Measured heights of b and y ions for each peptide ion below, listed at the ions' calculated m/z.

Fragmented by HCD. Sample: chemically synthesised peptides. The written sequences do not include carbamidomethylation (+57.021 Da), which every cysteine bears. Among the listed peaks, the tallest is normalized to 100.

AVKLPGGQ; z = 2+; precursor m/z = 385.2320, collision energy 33
147.076 [19] y1
171.113 [10] b2
204.098 [13] y2
261.119 [9] y3
299.208 [3] b3
358.172 [100] y4
412.292 [14] b4
471.256 [10] y5
599.351 [27] y6
623.388 [3] b7

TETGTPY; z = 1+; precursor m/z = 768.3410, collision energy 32
231.098 [18] b2
279.134 [100] y2
332.145 [4] b3
380.182 [5] y3
389.167 [3] b4
490.214 [5] b5

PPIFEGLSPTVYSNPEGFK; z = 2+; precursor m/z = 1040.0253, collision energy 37
147.113 [26] y1
195.113 [13] b2
294.181 [16] y2
308.197 [39] b3
351.203 [50] y3
455.265 [36] b4
480.245 [10] y4
577.298 [100] y5
584.308 [27] b5
641.329 [16] b6
691.341 [14] y6
754.413 [24] b7
778.373 [18] y7
841.445 [31] b8
941.436 [20] y8
1039.546 [11] b10
1040.505 [16] y9
1138.614 [9] b11
1238.605 [16] y11
1325.637 [7] y12
1495.743 [3] y14
1502.753 [3] b14

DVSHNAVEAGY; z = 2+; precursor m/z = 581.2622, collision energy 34
182.081 [100] y1
215.103 [3] b2
239.103 [71] y2
310.140 [7] y3
312.640 [3] b6²⁺
362.175 [1] b7²⁺
426.696 [2] b8²⁺
439.194 [14] b4
553.237 [29] b5
624.274 [61] b6
723.342 [30] b7
852.385 [29] b8
923.422 [6] b9
980.443 [6] b10

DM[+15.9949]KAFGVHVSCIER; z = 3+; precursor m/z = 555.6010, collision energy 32
175.119 [22] y1
263.070 [11] b2
304.162 [3] y2
391.165 [2] b3
417.246 [3] y3
450.721 [38] y7²⁺
451.713 [18] b8²⁺
462.202 [3] b4
500.256 [3] y8²⁺
501.247 [3] b9²⁺
528.766 [14] y9²⁺
577.276 [14] y4
602.301 [40] y10²⁺
609.270 [1] b5
637.819 [59] y11²⁺
664.308 [100] y5
701.867 [51] y12²⁺
763.377 [68] y6
765.360 [16] b7
900.436 [23] y7
902.419 [4] b8
1056.526 [5] y9
1203.594 [2] y10

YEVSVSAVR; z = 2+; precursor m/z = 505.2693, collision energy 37
175.119 [30] y1
274.187 [4] y2
293.113 [92] b2
345.224 [7] y3
392.182 [3] b3
432.257 [37] y4
531.325 [24] y5
618.357 [94] y6
717.425 [100] y7
846.468 [20] y8